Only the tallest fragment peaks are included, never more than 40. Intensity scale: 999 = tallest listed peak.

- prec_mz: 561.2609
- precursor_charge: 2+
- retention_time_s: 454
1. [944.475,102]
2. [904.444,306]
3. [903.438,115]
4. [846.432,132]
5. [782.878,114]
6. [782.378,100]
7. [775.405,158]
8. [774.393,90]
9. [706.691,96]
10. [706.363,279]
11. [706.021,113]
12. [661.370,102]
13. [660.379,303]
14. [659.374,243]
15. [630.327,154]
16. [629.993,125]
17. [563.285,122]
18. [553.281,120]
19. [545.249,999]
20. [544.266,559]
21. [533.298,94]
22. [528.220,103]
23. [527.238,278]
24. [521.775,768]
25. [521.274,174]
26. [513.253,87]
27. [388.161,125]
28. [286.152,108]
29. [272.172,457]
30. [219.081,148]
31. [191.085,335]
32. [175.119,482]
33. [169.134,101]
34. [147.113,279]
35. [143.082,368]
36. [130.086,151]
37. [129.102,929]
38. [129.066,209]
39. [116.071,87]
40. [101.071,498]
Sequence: SMEDPEKSAK (0.90)
Calculated monoisotopic mass: 1120.5070 Da
Explained intensity: 23%
Bond coverage: 4 of 9
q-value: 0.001
Protein: ATP phosphoribosyltransferase (hisG, P60807)
Measured neutral mass: 1120.507 Da
Order not shown by the fragments: S1-M2, P5-A9
Explained peaks:
- 129.102: y1-18
- 130.086: y1-17
- 147.113: y1
- 191.085: a2
- 219.081: b2
- 659.374: y6
- 774.393: y7
- 903.438: y8

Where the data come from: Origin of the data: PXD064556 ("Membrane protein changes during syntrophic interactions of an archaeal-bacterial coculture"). The study's record names Nitratidesulfovibrio vulgaris str. Hildenborough and Methanococcus maripaludis S2. Sample conditions: treatment: monoculture; material: whole cells; medium: CCMA medium, anaerobic, 37 °C; time: stationary phase. Enzymatic digestion was performed using trypsin. Acquired on Orbitrap Exploris 480 with HCD.